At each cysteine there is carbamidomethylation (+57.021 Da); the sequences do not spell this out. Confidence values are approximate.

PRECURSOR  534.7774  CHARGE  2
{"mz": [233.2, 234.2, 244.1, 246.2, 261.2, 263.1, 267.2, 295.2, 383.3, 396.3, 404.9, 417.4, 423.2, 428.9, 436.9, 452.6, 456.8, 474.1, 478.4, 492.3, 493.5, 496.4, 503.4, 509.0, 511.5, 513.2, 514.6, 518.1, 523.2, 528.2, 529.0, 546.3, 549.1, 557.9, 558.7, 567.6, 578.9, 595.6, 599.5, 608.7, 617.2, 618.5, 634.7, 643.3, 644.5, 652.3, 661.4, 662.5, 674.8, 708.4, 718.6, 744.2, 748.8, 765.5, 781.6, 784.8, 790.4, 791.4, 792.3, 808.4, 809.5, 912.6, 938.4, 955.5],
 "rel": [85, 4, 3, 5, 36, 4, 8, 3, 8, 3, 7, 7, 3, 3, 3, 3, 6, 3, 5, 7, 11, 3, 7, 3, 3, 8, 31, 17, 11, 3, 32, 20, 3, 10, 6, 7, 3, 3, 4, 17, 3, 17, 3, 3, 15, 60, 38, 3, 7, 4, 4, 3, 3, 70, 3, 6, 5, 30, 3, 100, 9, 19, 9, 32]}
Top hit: IFFDEK[+43.0058]AR
Certainty: 0.90
Modified residues: carbamylation on K6
Formula: C49H73N13O14
Calculated monoisotopic mass: 1067.5400 Da
Error: +0.2 ppm
Matched intensity: 53%
Bond coverage: 6 of 7
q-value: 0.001
Source protein: Uncharacterized protein (C46G7.2, O02141)
Position in protein: 158-165
Protein's organism: Caenorhabditis elegans
Observed mass: 1067.540 Da
Order not shown by the fragments: A7-R8
Assigned peaks: y2 (246.2) | y3 (417.4) | y4 (546.3) | y5 (661.4) | y6 (808.4) | y7 (955.5) | b2 (261.2) | b4 (523.2) | b5 (652.3) | y4-H2O (528.2) | y5-H2O (643.3) | y6-H2O (790.4) | y6-NH3 (791.4) | y7-NH3 (938.4) | a2 (233.2) | y5 isotope (662.5) | y6-NH3 isotope (792.3) | y6 isotope (809.5)

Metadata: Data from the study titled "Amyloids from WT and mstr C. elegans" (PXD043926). Organism(s): Caenorhabditis elegans. The sample: strain: N2; genotype: wild type; material: whole worms; time: young adult; extract: amyloid enrichment (water-recovered, NaCl-precipitated insoluble fraction). Digestion of the proteins employed trypsin. Instrument = Orbitrap Fusion Lumos; fragmentation = HCD. The fragment scans are low resolution (about ±0.5 m/z).